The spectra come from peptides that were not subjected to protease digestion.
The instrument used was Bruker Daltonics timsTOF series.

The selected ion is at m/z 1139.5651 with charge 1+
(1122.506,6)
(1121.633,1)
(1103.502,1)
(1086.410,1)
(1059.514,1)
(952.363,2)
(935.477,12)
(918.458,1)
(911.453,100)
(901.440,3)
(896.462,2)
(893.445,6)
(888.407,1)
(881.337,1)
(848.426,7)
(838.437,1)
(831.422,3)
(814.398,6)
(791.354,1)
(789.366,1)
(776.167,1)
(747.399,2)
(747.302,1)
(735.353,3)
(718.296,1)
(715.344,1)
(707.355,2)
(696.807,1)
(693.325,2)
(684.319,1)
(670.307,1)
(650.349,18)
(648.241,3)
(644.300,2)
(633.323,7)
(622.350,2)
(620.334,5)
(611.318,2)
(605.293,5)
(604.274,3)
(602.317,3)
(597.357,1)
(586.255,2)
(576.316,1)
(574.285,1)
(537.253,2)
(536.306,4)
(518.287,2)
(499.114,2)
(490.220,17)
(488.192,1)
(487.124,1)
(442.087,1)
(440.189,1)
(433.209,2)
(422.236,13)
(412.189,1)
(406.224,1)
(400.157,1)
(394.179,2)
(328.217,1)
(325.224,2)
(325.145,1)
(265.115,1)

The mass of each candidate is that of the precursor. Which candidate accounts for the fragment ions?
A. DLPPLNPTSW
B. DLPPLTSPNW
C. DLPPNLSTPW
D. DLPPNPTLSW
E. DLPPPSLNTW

Choose A, DLPPLNPTSW.

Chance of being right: 99%
Identified fragments: PPLN internal 422.236, y4 490.220, b5-H2O 518.287, b5 536.306, y5-H2O 586.255, y5 604.274, PPLNPT internal 620.334, a6 622.350, b6-NH3 633.323, b6 650.349, b7 747.399, y7 814.398, b8-NH3 831.422, b8 848.426, y8-H2O 893.445, y8 911.453, b9-NH3 918.458, b9 935.477